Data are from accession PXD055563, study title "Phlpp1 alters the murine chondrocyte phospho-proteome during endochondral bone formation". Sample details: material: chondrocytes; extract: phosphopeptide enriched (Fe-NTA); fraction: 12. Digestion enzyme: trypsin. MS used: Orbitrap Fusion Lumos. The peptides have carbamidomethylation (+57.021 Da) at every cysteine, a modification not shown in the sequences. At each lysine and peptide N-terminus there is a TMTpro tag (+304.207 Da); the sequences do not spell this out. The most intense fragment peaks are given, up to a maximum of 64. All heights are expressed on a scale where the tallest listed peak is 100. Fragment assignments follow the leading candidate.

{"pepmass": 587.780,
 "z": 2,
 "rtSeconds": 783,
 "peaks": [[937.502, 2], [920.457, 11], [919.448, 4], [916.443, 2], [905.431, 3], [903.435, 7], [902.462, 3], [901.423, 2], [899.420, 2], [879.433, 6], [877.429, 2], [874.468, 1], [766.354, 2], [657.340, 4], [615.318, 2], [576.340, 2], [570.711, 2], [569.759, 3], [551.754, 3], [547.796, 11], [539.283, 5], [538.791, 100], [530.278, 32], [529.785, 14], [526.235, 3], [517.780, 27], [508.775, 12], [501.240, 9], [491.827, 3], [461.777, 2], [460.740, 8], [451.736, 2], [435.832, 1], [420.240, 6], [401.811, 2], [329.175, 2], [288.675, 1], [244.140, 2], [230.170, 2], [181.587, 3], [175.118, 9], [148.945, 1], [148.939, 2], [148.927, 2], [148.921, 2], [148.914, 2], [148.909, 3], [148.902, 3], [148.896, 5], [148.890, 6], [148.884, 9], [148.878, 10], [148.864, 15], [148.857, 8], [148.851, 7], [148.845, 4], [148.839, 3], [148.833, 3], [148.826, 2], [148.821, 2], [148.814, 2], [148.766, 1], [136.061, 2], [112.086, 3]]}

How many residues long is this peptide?
It contains 7 residues.

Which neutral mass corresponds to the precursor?
Result 1173.545 Da; calc: (m/z − 1.00728) × 2.

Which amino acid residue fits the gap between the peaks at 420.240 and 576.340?
Gap 156.100: arginine (R), residue mass 156.101.

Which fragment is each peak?
y_1+ = 175.118 | b_1+ = 420.240 | b_2+ = 576.340 | y_5-H3PO4+ = 501.240 | y_6-H3PO4+ = 657.340 | y_6-H3PO4++ = 329.175 | b_6-H3PO4+ = 902.462 | b_6-H3PO4++ = 451.736 | p-H3PO4++ = 538.791 | imm(R-NH3) = 112.086

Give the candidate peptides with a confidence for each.
* DRS(+79.97)AEGR (confidence 0.85)

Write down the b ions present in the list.
b1 and b2.

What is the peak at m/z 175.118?
m/z: 175.118 | Ion: y_1+ | Description: the last residue (R), charge 1+